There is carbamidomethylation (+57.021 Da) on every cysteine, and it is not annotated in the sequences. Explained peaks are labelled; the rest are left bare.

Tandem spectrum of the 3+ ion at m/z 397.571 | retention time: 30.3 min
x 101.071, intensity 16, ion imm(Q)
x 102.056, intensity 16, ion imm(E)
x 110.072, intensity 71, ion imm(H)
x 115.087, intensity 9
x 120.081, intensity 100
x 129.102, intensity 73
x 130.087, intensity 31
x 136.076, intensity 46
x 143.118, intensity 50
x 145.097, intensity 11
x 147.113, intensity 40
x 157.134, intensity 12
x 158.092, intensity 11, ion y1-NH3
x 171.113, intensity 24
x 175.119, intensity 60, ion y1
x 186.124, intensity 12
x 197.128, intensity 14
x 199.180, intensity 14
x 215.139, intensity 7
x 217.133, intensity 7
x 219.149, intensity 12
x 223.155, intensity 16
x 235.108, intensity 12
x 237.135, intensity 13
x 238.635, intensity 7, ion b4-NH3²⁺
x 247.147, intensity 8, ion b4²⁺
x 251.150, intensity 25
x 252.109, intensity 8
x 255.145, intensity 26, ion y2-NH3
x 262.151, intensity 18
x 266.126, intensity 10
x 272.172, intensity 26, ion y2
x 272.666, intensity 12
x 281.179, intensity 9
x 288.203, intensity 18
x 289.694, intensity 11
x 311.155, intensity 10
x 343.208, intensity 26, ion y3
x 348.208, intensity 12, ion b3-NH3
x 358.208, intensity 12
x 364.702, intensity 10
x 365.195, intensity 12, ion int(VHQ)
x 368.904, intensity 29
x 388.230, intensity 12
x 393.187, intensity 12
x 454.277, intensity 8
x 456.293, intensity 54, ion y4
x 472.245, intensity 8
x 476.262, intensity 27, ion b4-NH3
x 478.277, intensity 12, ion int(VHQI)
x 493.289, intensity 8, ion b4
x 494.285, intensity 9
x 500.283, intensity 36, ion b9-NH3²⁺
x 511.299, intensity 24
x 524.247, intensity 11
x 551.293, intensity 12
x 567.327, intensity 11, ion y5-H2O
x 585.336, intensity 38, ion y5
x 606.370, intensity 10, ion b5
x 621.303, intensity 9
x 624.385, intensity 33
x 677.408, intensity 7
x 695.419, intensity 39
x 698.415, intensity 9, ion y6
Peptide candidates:
#1 KVHQIELAPR [99%]
Molecular formula: C53H91N17O14
Share of listed intensity explained: 37%
Source protein: Serine/threonine-protein kinase MRCK beta (CDC42BPB, Q9Y5S2)
Location: 1280-1289
Taxon: Homo sapiens
Measured neutral mass: 1189.691 Da
Order not fixed by the main ion series: K1-Q4

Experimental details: The sample comes from Homo sapiens. The proteins were cleaved with trypsin. Note that the data were acquired on Q Exactive Plus with HCD fragmentation.